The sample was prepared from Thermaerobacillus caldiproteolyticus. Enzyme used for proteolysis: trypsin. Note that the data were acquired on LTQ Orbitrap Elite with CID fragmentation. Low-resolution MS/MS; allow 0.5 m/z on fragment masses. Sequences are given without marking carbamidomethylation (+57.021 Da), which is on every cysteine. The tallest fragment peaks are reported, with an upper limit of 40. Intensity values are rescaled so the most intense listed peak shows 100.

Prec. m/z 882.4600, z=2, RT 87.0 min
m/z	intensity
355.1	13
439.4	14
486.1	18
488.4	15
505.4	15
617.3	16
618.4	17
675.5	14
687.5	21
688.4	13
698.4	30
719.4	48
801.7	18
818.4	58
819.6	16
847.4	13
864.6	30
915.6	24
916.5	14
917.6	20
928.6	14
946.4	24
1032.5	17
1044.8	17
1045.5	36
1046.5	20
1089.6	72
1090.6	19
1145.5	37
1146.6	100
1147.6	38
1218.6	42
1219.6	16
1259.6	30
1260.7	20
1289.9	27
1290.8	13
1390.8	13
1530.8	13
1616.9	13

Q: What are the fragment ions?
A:
ion	m/z
y5	505.4
y7 +DV	719.4
y8 +V	818.4
y9 +V	917.6
y10 +D	1032.5
y11 +G	1089.6
y12 +E	1218.6
b6	675.5
b8 +GD	847.4
b9 +V	946.4
b10 +V	1045.5
b12 +DV	1259.6
b15 +TGI	1530.8
b10 isotope	1046.5
y11 isotope	1090.6
y12 isotope	1219.6
b12 isotope	1260.7

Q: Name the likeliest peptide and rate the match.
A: VDIFAEGDVVDVTGISK
Probability: 0.99